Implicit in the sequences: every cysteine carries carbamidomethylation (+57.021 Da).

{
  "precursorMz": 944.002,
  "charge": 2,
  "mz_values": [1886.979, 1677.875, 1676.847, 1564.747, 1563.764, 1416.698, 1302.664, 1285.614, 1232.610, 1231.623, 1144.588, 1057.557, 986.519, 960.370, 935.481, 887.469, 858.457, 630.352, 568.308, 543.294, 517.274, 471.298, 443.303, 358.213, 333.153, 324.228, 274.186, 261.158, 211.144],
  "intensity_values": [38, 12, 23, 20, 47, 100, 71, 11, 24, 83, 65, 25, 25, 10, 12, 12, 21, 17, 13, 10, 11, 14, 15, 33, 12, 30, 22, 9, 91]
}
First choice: LPLFNASSAQEVLNEVR (confidence 0.99)
Modified residues: none; Chemical formula: C83H135N23O27; Share of listed intensity explained: 90%; Backbone bonds with an ion: 12 of 16; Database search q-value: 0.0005; From protein: Ribulose bisphosphate carboxylase small subunit (cbbS, Q44178); Location: 58-74; Stretches of unproven order: L1-P2, E11-V12, N14-E15, V16-R17
Peak annotations: b2 = 211.14, int. LF = 261.16, y2 = 274.19, b3 = 324.23, int. FNA = 333.15, int. PLF = 358.21, a4 = 443.30, b4 = 471.30, y4 = 517.27, b5-NH3 = 568.31, y5 = 630.35, y7 = 858.46, precursor-NH3 2+ = 935.48, y8 = 986.52, y9 = 1057.56, y10 = 1144.59, y11 = 1231.62, y12-NH3 = 1285.61, y12 = 1302.66, y13 = 1416.70, y14 = 1563.76, y15 = 1676.85, precursor = 1886.98

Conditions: Species listed for the study: Synechococcus sp. and Picosynechococcus sp. PCC 7002. Sample conditions: strain: PCC 7002; material: cells; medium: A+ medium, 37 °C, continuous light; treatment: biotin-phenol 2.5 mM 30 min then H2O2 10 mM 1 min (APEX2 labelling); extract: streptavidin enrichment of biotinylated proteins, on-bead trypsin digest. For digestion, trypsin was used. The spectra were recorded on Q Exactive HF-X. The software merged each recognised isotope cluster into one peak at charge 1.